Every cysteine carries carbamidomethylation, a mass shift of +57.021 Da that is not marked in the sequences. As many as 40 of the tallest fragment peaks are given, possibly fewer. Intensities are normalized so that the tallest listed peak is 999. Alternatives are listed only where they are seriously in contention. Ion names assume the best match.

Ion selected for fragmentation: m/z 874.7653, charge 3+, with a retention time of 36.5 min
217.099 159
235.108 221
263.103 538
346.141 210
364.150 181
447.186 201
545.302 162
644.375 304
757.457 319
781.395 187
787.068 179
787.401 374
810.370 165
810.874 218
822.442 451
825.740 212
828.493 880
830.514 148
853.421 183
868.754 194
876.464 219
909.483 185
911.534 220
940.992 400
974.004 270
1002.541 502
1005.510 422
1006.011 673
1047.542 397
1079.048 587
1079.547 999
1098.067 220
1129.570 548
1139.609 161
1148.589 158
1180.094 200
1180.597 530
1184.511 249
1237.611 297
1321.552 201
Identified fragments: 545.302: y4, 644.375: y5 +V, 757.457: y6 +L, 828.493: y7 +A, 1006.011: y17^2, 1079.547: y18^2 +F, 1180.597: y20^2 +TT, 825.740: y21^3 +D, 263.103: b2 +FD, 364.150: b3 +T, 911.534: y8-CH4SO, 974.004: y17-CH4SO^2, 1047.542: y18-CH4SO^2, 1148.589: y20-CH4SO^2, 346.141: b3-H2O, 447.186: b4-H2O, 235.108: a2, 853.421: p-CH4SO^3, 868.754: p-H2O^3
Likeliest peptide: FDTTFES[Formyl]ARPTQTHM[Oxidation]ALVQLER (0.20); alternatively FDTTFESARPTQT[Formyl]HM[Oxidation]ALVQLER (0.10); alternatively FDTTFESARPT[Formyl]QTHM[Oxidation]ALVQLER (0.10)
These differ only in where the modification sits.

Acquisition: The sample was sourced from Homo sapiens. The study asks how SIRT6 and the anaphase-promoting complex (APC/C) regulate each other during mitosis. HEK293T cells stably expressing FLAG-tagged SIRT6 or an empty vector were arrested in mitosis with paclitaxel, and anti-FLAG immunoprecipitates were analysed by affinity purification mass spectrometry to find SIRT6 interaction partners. Sample conditions: strain: HEK293T; material: cells; treatment: paclitaxel (mitotic arrest); time: mitosis; medium: DMEM with 10% fetal bovine serum; extract: anti-FLAG immunoprecipitation, in-gel digest. The digestion used trypsin. Recorded with HCD fragmentation (instrument: Q Exactive HF).